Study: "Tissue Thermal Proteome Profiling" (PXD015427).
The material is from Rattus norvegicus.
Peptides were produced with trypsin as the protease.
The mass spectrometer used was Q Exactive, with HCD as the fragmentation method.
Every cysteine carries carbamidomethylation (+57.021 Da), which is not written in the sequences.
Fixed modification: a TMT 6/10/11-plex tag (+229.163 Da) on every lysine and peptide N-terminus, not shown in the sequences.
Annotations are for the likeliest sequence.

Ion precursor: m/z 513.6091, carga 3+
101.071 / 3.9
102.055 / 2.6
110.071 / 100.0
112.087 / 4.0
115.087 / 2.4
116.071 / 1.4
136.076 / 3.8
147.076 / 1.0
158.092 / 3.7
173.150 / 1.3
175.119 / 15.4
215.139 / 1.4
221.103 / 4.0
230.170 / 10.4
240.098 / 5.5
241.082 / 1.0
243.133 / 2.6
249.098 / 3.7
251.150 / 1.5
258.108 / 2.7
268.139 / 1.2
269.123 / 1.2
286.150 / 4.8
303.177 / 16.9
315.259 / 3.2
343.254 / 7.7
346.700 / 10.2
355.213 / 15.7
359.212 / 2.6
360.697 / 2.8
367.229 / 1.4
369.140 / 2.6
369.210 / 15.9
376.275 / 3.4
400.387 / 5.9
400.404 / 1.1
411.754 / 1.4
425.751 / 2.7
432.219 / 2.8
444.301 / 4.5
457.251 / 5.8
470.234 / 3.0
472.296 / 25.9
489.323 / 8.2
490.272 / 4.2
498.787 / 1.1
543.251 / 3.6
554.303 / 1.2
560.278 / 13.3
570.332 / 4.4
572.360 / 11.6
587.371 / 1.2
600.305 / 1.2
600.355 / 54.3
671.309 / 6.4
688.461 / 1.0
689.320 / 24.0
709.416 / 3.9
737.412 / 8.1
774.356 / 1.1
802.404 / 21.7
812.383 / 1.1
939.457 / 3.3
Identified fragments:
101.071	imm Q
102.055	imm E
110.071	imm H
112.087	imm R-NH3
158.092	y1-NH3+
175.119	y1+
215.139	int LE-CO
230.170	cleaved tag
240.098	int EQ-H2O
243.133	int LE
251.150	int HL
258.108	int EQ
286.150	y2-NH3+
303.177	y2+
315.259	a1+
343.254	b1+
360.697	b4-NH3++
369.210	b4++
425.751	b5++
432.219	y3+
444.301	a2+
470.234	y7++
472.296	b2+
490.272	b6++
543.251	y4-NH3+
554.303	b7++
560.278	y4+
572.360	a3+
600.355	b3+
671.309	y5-H2O+
689.320	y5+
709.416	a4+
737.412	b4+
802.404	y6+
939.457	y7+
Proposed peptides:
1. LEQHLEQEQR (very high, 99%)
Calculated mass: 1537.8052 Da | Precursor mass error: +0.2 ppm | Matched intensity: 82% | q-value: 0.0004 | Taxon: Rattus norvegicus | Observed mass: 1537.805 Da